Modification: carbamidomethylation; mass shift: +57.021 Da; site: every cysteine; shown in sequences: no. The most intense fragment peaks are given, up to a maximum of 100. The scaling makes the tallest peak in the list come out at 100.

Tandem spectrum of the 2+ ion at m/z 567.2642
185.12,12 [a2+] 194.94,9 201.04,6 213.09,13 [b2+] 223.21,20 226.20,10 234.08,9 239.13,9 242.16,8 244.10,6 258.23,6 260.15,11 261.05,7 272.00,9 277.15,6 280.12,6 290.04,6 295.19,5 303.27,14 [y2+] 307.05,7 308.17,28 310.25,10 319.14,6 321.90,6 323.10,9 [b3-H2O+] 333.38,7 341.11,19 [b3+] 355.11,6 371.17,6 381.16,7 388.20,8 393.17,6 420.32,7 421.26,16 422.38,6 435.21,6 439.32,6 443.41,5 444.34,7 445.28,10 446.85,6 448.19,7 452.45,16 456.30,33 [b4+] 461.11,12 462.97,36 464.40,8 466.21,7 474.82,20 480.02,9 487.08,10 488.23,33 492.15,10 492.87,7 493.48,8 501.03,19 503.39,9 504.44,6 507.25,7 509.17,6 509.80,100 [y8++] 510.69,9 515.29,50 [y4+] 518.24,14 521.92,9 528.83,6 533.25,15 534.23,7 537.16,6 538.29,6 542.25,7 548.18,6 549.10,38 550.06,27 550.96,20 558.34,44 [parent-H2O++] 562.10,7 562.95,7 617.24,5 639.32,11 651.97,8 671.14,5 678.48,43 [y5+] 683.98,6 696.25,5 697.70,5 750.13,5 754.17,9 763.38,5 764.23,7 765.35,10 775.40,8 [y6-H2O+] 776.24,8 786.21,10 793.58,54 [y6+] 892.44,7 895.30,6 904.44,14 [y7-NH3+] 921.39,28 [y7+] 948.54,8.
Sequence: DPQDYPDRK
ID confidence: very strong
Competing matches: none close
Intensity explained: 34% | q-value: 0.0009 | Protein's organism: Mus musculus | Order not fixed by the main ion series: P6-D7, R8-K9

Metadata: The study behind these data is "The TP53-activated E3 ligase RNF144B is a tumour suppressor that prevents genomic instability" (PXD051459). organism=Mus musculus. The sample: material: oncogene-expressing (E1A, HRas G12V) mouse embryonic fibroblasts; genotype: control shRNA (Renilla); medium: DMEM with 10% FBS. The proteins had been digested by trypsin. The instrument in this experiment was Orbitrap Eclipse; ions were fragmented by HCD. The fragment scans are low resolution (about ±0.5 m/z).